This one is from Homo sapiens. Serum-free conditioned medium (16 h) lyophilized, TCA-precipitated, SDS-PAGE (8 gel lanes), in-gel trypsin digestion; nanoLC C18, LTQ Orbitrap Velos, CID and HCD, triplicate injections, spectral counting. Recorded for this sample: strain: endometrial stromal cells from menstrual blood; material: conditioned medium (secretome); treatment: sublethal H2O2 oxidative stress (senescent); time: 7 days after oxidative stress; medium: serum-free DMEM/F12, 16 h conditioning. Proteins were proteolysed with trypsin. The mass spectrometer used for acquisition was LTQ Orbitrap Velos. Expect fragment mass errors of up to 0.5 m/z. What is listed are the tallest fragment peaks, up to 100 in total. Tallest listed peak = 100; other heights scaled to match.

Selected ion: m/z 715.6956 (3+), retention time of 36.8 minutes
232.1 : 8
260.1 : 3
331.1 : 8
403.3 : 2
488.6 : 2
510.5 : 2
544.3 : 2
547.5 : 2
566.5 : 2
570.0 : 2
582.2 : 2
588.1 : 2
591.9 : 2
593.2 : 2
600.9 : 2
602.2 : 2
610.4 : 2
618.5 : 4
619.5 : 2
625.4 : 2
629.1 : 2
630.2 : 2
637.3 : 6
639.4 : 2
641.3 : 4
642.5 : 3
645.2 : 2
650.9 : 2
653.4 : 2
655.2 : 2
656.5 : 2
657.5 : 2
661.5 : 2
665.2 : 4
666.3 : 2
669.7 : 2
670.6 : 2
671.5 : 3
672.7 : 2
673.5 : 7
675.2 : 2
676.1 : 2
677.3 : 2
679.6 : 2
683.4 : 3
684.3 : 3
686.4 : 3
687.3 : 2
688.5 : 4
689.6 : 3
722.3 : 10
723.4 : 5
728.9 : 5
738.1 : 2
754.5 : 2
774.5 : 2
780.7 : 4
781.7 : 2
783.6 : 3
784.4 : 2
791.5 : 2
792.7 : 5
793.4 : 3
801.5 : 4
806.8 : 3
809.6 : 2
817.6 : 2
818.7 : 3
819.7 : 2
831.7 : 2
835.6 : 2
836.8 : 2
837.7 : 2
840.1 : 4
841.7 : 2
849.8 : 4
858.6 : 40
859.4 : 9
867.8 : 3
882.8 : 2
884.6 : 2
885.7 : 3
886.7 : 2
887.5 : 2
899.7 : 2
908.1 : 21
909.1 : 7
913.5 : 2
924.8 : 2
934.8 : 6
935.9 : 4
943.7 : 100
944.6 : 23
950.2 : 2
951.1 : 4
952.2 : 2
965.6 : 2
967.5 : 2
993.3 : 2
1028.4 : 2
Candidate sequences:
  C[Carbamidomethyl]VAVNQQGADHFTVGITVTK [0.99]
Theoretical neutral mass: 2144.0684 Da
Precursor error: -1.6 ppm
Intensity explained: 42%
Protein match: Matrix-remodeling-associated protein 5 (MXRA5, Q9NR99)
Protein positions: 651-670
Organism: Homo sapiens
Matched peaks: [(232.1, "a2"), (260.1, "b2"), (331.1, "b3"), (618.5, "y6"), (673.5, "y13²⁺"), (858.6, "y16²⁺"), (908.1, "y17²⁺"), (943.7, "y18²⁺")]